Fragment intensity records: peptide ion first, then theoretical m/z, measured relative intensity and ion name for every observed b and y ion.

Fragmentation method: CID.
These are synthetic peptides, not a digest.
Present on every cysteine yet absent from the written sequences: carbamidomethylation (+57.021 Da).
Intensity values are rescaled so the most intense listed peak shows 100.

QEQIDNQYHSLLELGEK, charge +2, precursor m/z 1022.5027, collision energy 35
- 333.177 42% [y3]
- 386.167 11% [b3]
- 446.261 74% [y4]
- 499.251 6% [b4]
- 575.304 67% [y5]
- 578.755 3% [b9++]
- 614.278 18% [b5]
- 678.813 5% [b11++]
- 688.388 45% [y6]
- 715.867 42% [y12++]
- 728.321 4% [b6]
- 735.355 7% [b12++]
- 801.472 55% [y7]
- 829.923 13% [y14++]
- 856.380 56% [b7]
- 856.418 56% [b14++]
- 888.504 100% [y8]
- 958.473 32% [y16++]
- 1025.563 16% [y9]
- 1156.502 18% [b9]
- 1188.626 90% [y10]
- 1316.684 20% [y11]
- 1356.618 9% [b11]
- 1430.727 85% [y12]
- 1545.754 41% [y13]
- 1598.745 23% [b13]
- 1658.838 14% [y14]
- 1711.829 16% [b14]
- 1915.940 2% [y16]

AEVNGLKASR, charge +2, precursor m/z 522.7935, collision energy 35
- 175.119 8% [y1]
- 201.087 15% [b2]
- 262.151 3% [y2]
- 300.155 10% [b3]
- 316.198 5% [y6++]
- 333.188 17% [y3]
- 373.219 18% [y7++]
- 392.222 2% [b8++]
- 414.198 11% [b4]
- 422.754 100% [y8++]
- 435.738 9% [b9++]
- 461.283 19% [y4]
- 471.220 3% [b5]
- 487.275 29% [y9++]
- 574.367 10% [y5]
- 584.304 5% [b6]
- 631.389 27% [y6]
- 712.399 3% [b7]
- 745.432 30% [y7]
- 783.436 5% [b8]
- 844.500 14% [y8]
- 870.468 4% [b9]

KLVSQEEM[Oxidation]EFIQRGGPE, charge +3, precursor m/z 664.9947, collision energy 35
- 242.186 1% [b2]
- 245.113 18% [y2]
- 258.132 2% [y5++]
- 302.135 2% [y3]
- 322.162 2% [y6++]
- 341.255 5% [b3]
- 343.198 1% [b6++]
- 359.156 11% [y4]
- 378.704 7% [y7++]
- 428.287 2% [b4]
- 452.238 7% [y8++]
- 515.257 24% [y5]
- 545.758 9% [b9++]
- 556.345 7% [b5]
- 590.277 7% [y10++]
- 619.292 32% [b10++]
- 643.316 51% [y6]
- 675.834 12% [b11++]
- 685.388 4% [b6]
- 719.319 4% [y12++]
- 739.863 20% [b12++]
- 756.400 29% [y7]
- 783.349 3% [y13++]
- 814.430 5% [b7]
- 817.914 71% [b13++]
- 826.865 5% [y14++]
- 846.425 21% [b14++]
- 874.935 100% [b15++]
- 876.399 23% [y15++]
- 903.468 6% [y8]
- 923.462 24% [b16++]
- 932.941 12% [y16++]
- 961.466 2% [b8]
- 1032.511 2% [y9]
- 1090.509 5% [b9]
- 1237.577 4% [b10]
- 1350.661 2% [b11]

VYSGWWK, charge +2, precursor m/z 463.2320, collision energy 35
- 147.113 1% [y1]
- 263.139 28% [b2]
- 288.650 1% [y4++]
- 332.166 1% [y5++]
- 333.192 1% [y2]
- 350.171 4% [b3]
- 407.193 1% [b4]
- 413.698 1% [y6++]
- 519.271 1% [y3]
- 576.293 5% [y4]
- 593.272 1% [b5]
- 663.325 100% [y5]
- 779.351 1% [b6]
- 826.388 7% [y6]

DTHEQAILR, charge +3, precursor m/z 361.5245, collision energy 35
- 144.605 2% [y2++]
- 175.119 100% [y1]
- 201.147 26% [y3++]
- 217.082 6% [b2]
- 236.666 8% [y4++]
- 242.095 12% [b4++]
- 288.203 60% [y2]
- 300.695 18% [y5++]
- 341.643 90% [b6++]
- 354.141 16% [b3]
- 365.216 8% [y6++]
- 398.185 16% [b7++]
- 401.287 59% [y3]
- 433.746 24% [y7++]
- 454.727 13% [b8++]
- 472.324 25% [y4]
- 483.183 12% [b4]
- 484.270 21% [y8++]
- 600.383 1% [y5]
- 611.242 5% [b5]
- 682.279 11% [b6]
- 729.425 4% [y6]
- 795.363 1% [b7]

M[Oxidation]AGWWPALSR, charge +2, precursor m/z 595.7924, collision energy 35
- 175.119 1% [y1]
- 219.080 5% [b2]
- 262.151 3% [y2]
- 272.166 1% [y5++]
- 276.101 4% [b3]
- 365.206 1% [y6++]
- 375.235 2% [y3]
- 446.272 2% [y4]
- 458.245 1% [y7++]
- 462.181 11% [b4]
- 486.756 1% [y8++]
- 522.275 1% [y9++]
- 543.325 100% [y5]
- 648.260 15% [b5]
- 729.404 29% [y6]
- 745.313 1% [b6]
- 816.350 1% [b7]
- 915.484 6% [y7]
- 929.434 3% [b8]
- 972.505 8% [y8]
- 1016.466 1% [b9]
- 1043.542 1% [y9]

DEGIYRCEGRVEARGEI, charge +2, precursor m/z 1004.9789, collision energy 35
- 415.182 1% [b4]
- 465.262 1% [y8++]
- 474.267 1% [y4]
- 512.214 1% [b8++]
- 545.304 10% [y5]
- 558.294 1% [y10++]
- 578.246 1% [b5]
- 638.309 1% [y11++]
- 668.309 1% [b11++]
- 674.347 2% [y6]
- 716.360 1% [y12++]
- 734.347 5% [b6]
- 768.349 2% [b13++]
- 773.415 2% [y7]
- 846.400 6% [b14++]
- 854.433 1% [y14++]
- 874.910 14% [b15++]
- 882.944 22% [y15++]
- 894.377 7% [b7]
- 929.516 7% [y8]
- 939.432 47% [b16++]
- 947.465 100% [y16++]
- 986.538 26% [y9]
- 1023.420 6% [b8]
- 1080.442 1% [b9]
- 1115.580 1% [y10]
- 1236.543 1% [b10]
- 1275.611 1% [y11]
- 1335.611 1% [b11]
- 1431.712 1% [y12]
- 1464.654 5% [b12]
- 1535.691 1% [b13]
- 1594.775 1% [y13]
- 1707.859 1% [y14]

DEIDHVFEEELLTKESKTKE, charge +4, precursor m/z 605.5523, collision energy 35
- 169.104 1% [y4+++]
- 189.105 1% [y3++]
- 198.115 1% [y5+++]
- 241.129 4% [y6+++]
- 245.077 60% [b2]
- 253.153 7% [y4++]
- 276.155 3% [y2]
- 296.669 40% [y5++]
- 305.627 1% [b5++]
- 317.510 1% [y8+++]
- 355.161 3% [b6++]
- 355.205 3% [y9+++]
- 358.161 6% [b3]
- 361.190 3% [y6++]
- 377.203 8% [y3]
- 392.899 12% [y10+++]
- 425.237 8% [y7++]
- 428.695 3% [b7++]
- 435.914 6% [y11+++]
- 473.188 29% [b4]
- 475.761 40% [y8++]
- 493.217 8% [b8++]
- 505.298 4% [y4]
- 521.942 6% [y13+++]
- 557.738 12% [b9++]
- 566.946 4% [b14+++]
- 592.330 28% [y5]
- 610.247 7% [b5]
- 622.259 14% [b10++]
- 638.970 14% [b16+++]
- 653.367 28% [y11++]
- 678.801 11% [b11++]
- 709.315 45% [b6]
- 715.351 7% [b18+++]
- 717.888 75% [y12++]
- 721.373 19% [y6]
- 735.343 6% [b12++]
- 768.725 10% [y19+++]
- 782.409 86% [y13++]
- 785.867 9% [b13++]
- 849.468 6% [y7]
- 849.915 6% [b14++]
- 855.943 100% [y14++]
- 856.384 100% [b7]
- 905.478 38% [y15++]
- 914.436 54% [b15++]
- 950.515 10% [y8]
- 957.952 1% [b16++]
- 974.007 8% [y16++]
- 985.426 13% [b8]
- 1022.000 1% [b17++]
- 1031.521 2% [y17++]
- 1063.599 2% [y9]
- 1072.523 1% [b18++]
- 1114.469 8% [b9]
- 1176.683 1% [y10]
- 1243.511 9% [b10]
- 1305.726 1% [y11]
- 1356.595 2% [b11]
- 1434.769 1% [y12]
- 1469.679 1% [b12]
- 1570.727 1% [b13]